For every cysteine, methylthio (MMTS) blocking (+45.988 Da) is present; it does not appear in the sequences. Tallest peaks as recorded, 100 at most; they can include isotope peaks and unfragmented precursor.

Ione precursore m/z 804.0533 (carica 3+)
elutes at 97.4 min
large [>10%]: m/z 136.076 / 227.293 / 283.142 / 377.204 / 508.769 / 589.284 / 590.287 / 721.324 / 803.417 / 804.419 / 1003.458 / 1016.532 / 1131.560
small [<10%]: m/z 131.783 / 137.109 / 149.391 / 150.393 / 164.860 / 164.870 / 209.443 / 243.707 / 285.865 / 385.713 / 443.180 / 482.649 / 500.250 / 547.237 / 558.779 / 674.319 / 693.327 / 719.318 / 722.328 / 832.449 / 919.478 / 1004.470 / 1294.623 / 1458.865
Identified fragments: 832.449 [y8], 919.478 [y9 +S], 1016.532 [y10 +P], 508.769 [y10^2+], 1131.560 [y11 +D], 1294.623 [y12 +Y], 721.324 [b5], 1003.458 [b8 +PGQ], 558.779 [b9^2+ +I], 693.327 [a5], 283.142 [internal PGQ], 674.319 [internal PGQIYD], 136.076 [imm(Y)], 722.328 [b5 iso1], 1004.470 [b8 iso1]
First choice: NHPWWPGQIYDPSDASDLALK
Posterior probability: 90%
Elemental formula: C111H156N28O33
Calculated mass: 2409.1390 Da
Bonds covered: 7 of 20
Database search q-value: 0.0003

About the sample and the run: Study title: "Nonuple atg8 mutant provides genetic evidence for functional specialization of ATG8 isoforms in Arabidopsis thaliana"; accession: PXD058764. This sample is of Arabidopsis thaliana origin. Sample conditions: strain: Col-0; material: seedlings, 7-day-old; extract: streptavidin pull-down of biotinylated proteins, on-bead trypsin digest. Enzymatic digestion was performed using trypsin. Acquisition details: instrument Orbitrap Exploris 480, fragmentation HCD.